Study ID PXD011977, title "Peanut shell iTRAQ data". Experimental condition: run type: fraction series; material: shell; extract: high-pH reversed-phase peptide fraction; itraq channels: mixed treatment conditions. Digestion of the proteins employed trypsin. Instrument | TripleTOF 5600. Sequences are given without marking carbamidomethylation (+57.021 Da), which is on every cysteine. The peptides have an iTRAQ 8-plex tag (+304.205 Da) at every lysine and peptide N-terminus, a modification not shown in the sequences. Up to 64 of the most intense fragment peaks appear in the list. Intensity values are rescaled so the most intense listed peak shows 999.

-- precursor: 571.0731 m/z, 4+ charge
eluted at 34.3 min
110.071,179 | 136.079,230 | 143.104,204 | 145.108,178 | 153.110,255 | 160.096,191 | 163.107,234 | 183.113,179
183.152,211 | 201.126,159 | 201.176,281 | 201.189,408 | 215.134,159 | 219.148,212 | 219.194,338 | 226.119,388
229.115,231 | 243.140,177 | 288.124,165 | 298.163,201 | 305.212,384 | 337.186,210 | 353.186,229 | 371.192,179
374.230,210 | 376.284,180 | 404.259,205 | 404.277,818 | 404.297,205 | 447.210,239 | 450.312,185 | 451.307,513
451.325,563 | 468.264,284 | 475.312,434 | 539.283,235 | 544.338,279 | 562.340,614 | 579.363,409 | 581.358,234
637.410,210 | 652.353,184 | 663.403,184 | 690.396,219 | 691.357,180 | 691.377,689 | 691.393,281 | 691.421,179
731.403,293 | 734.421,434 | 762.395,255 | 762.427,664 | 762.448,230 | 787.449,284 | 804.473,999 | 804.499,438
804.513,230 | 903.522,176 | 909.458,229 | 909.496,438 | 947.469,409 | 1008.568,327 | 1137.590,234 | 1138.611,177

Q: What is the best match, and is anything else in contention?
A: VASEAFVEIQVPQQK [0.99]

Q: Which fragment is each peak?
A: 305.21 (whole tag), 371.19 (int(EIQ)), 376.28 (a1), 404.28 (b1), 451.33 (y1), 475.31 (b2), 544.34 (b3-H2O), 562.34 (b3), 690.40 (y3-NH3), 691.39 (b4), 762.43 (b5), 787.45 (y4-NH3), 804.50 (y4), 909.50 (b6), 1008.57 (b7), 1137.59 (b8)

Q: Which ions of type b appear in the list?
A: b1, b2, b3, b4, b5, b6, b7 and b8.